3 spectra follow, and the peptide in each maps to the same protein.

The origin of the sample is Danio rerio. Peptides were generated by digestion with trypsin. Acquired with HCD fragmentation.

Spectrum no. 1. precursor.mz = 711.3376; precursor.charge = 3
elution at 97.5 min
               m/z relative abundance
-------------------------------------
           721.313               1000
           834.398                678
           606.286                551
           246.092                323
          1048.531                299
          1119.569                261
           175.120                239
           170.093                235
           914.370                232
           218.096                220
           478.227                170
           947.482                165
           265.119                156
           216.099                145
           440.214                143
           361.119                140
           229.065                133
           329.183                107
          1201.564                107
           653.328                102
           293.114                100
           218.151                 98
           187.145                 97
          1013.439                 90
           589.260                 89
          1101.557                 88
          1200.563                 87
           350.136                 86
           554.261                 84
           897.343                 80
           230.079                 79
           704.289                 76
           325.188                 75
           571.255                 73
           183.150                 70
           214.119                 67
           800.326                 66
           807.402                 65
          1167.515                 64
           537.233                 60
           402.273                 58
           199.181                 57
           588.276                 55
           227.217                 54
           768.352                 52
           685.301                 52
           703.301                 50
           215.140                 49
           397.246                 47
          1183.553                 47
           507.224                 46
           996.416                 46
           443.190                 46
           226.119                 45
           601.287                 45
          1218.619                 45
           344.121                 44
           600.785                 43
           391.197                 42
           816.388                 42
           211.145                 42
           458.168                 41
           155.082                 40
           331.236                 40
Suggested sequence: NMDPLNDNVATLLN[+0.9840]QSTDR (99%)
Identified fragments:
* 721.313 = y6
* 834.398 = y7
* 606.286 = y5
* 246.092 = b2
* 1048.531 = y9
* 1119.569 = y10
* 175.120 = y1
* 914.370 = b8
* 218.096 = a2
* 478.227 = y4
* 947.482 = y8
* 216.099 = QS internal
* 440.214 = DPLN internal
* 361.119 = b3
* 229.065 = b2-NH3
* 653.328 = PLNDNV internal
* 187.145 = TL-CO internal
* 1013.439 = b9
* 589.260 = y5-NH3
* 1101.557 = y10-H2O
* 554.261 = PLNDN internal
* 897.343 = b8-NH3
* 230.079 = ND internal
* 704.289 = y6-NH3
* 325.188 = PLN internal
* 571.255 = b5
* 183.150 = PL-CO internal
* 214.119 = NV internal
* 800.326 = b7
* 1167.515 = b11-H2O
* 588.276 = y5-H2O
* 685.301 = b6
* 703.301 = y6-H2O
* 215.140 = TL internal
* 996.416 = b9-NH3
* 443.190 = NDNV internal
* 344.121 = NDN internal
* 391.197 = y3
* 816.388 = y7-H2O
* 211.145 = PL internal
* 458.168 = b4

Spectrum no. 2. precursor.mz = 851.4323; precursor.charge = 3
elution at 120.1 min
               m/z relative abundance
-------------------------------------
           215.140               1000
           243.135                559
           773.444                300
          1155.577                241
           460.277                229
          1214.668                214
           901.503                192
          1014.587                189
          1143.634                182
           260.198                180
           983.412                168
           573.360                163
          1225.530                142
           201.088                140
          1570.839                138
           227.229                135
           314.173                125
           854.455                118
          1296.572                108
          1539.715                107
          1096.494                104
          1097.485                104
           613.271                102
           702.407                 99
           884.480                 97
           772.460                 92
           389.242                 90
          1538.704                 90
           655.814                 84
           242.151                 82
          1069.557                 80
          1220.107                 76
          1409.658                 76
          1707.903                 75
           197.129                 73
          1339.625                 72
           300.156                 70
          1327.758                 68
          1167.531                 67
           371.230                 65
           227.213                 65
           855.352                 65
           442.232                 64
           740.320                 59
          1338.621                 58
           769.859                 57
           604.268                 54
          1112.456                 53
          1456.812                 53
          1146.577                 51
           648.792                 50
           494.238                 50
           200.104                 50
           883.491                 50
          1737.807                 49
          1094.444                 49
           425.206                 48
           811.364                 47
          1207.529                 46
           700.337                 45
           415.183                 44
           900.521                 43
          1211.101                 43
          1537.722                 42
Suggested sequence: LEGDSTELHDQIAELQAQ[+0.9840]IAELK (98%)
Identified fragments:
* 215.140 = a2
* 243.135 = b2
* 773.444 = y7
* 1155.577 = y21^2
* 460.277 = y4
* 1214.668 = y11
* 901.503 = y8
* 1014.587 = y9
* 1143.634 = y10
* 260.198 = y2
* 573.360 = y5
* 1225.530 = b11
* 201.088 = AE internal
* 1570.839 = y14
* 314.173 = IAE internal
* 854.455 = y15^2
* 1539.715 = b14 iso1
* 1097.485 = b10
* 613.271 = b11^2
* 702.407 = y6
* 884.480 = y8-NH3
* 389.242 = y3
* 1538.704 = b14
* 242.151 = QI internal
* 1069.557 = y19^2
* 1220.107 = y22^2
* 1409.658 = b13
* 1707.903 = y15
* 1339.625 = b12 iso1
* 300.156 = b3
* 1327.758 = y12
* 371.230 = y3-H2O
* 442.232 = QIAE internal
* 1338.621 = b12
* 769.859 = b14^2
* 604.268 = b11-H2O^2
* 1146.577 = y21-H2O^2
* 494.238 = LHDQ internal
* 200.104 = QA internal
* 883.491 = y8-H2O
* 1207.529 = b11-H2O
* 415.183 = b4
* 1211.101 = y22-H2O^2

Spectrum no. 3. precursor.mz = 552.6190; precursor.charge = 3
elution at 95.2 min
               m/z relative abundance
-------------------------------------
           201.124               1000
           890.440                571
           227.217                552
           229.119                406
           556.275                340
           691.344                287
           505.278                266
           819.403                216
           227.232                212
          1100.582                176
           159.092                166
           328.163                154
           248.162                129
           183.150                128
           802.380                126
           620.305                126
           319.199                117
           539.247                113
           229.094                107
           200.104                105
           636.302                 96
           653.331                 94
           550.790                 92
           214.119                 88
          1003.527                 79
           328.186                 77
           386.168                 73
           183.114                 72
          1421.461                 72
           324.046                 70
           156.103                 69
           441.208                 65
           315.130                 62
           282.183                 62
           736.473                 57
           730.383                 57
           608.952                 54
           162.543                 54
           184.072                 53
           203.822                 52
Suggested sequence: N[+0.9840]LVNNPLAQADWATK (90%)
Identified fragments:
* 201.124 = a2
* 890.440 = y8
* 229.119 = b2
* 556.275 = b5
* 691.344 = y6
* 505.278 = y4
* 819.403 = y7
* 1100.582 = y10
* 159.092 = immonium W
* 328.163 = VNN internal
* 248.162 = y2
* 802.380 = y7-NH3
* 620.305 = y5
* 319.199 = y3
* 539.247 = b5-NH3
* 229.094 = NN internal
* 200.104 = AQ internal
* 636.302 = b6-NH3
* 653.331 = b6
* 550.790 = y10^2
* 214.119 = VN internal
* 1003.527 = y9
* 328.186 = b3
* 386.168 = AQAD internal
* 315.130 = QAD internal
* 282.183 = PLA internal

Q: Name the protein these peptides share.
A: Myosin-9 isoform X1 (myh9b, A0AC58J082).